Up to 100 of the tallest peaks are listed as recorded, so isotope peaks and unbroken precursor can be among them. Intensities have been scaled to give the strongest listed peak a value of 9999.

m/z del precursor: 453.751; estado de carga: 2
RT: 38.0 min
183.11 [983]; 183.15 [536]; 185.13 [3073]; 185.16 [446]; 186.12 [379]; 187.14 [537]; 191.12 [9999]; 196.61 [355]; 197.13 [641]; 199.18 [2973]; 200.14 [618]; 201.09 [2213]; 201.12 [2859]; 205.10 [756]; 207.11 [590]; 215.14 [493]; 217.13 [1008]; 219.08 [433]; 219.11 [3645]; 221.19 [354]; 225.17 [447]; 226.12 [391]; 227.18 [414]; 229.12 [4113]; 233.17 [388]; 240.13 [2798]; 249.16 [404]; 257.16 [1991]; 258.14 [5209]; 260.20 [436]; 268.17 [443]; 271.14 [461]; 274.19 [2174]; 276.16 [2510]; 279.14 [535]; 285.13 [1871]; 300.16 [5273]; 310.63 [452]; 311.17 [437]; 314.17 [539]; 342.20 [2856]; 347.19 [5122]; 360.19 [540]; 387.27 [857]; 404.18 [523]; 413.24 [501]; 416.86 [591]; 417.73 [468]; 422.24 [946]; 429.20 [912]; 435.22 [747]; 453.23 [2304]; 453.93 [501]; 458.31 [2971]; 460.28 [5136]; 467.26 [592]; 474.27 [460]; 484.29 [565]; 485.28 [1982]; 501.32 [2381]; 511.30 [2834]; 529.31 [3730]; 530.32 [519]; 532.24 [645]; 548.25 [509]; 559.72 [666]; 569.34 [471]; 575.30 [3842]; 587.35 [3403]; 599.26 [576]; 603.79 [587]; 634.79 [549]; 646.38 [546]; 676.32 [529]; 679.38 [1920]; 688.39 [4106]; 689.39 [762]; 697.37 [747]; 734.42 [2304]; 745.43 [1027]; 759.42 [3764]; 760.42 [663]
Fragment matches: 276.16 -> y2, 347.19 -> y3, 460.28 -> y4, 575.30 -> y5, 688.39 -> y6, 759.42 -> y7, 219.11 -> b2, 258.14 -> y2-H2O, 191.12 -> a2, 300.16 -> int ALD, 314.17 -> int LAE, 342.20 -> int LDL, 413.24 -> int ALDL, 429.20 -> int DLAE, 689.39 -> y6 13C, 760.42 -> y7 13C
Best hit: FALDLAEK, firm, 99%
Modifications: none
Molecular formula: C42H67N9O13
Cleavages seen: 6 of 7
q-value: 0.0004
Order not shown by the fragments: E7-K8

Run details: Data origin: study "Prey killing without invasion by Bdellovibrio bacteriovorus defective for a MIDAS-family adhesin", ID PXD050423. Recorded for this sample: organism: Escherichia coli prey with Bdellovibrio bacteriovorus predator; strain: B. bacteriovorus HD100 Δbd0875 on E. coli S17-1; material: empty bdelloplasts enriched by Percoll gradient; genotype: predator deletion of bd0875 (MIDAS adhesin). Protein cleavage by trypsin. Setup: Q Exactive, HCD.